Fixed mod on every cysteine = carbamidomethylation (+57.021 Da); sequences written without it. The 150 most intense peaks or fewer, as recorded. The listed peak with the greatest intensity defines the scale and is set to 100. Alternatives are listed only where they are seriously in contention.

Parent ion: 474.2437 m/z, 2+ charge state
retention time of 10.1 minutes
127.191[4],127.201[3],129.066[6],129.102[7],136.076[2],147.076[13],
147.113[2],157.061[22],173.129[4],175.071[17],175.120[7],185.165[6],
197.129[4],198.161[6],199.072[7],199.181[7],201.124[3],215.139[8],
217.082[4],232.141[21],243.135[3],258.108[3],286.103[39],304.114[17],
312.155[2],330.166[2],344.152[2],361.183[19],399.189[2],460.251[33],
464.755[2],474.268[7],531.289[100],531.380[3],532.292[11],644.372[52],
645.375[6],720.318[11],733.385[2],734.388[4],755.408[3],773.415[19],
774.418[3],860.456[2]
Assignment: SSEIAVEGR - 0.99
PTMs: none; Chemical formula: C38H66N12O16; Error: +0.9 ppm; Backbone bonds with an ion: 7 of 8; Order taken from the database: none
Fragment matches: y5 at 531.289, y6 at 644.372, b3-H2O at 286.103, y4 at 460.251, b2-H2O at 157.061, y2 at 232.141, y3 at 361.183, y7 at 773.415, b3 at 304.114, b2 at 175.071, a2 at 147.076, y5 iso1 at 532.292, int EI-CO at 215.139, y1 at 175.120, int SE-H2O at 199.072, y6 iso1 at 645.375, int SE at 217.082, y7-H2O at 755.408, y7 iso1 at 774.418, int EI at 243.135, b4-H2O at 399.189, int SEI at 330.166, int SEI-H2O at 312.155

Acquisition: Proteolysis: trypsin. Fragmented by HCD.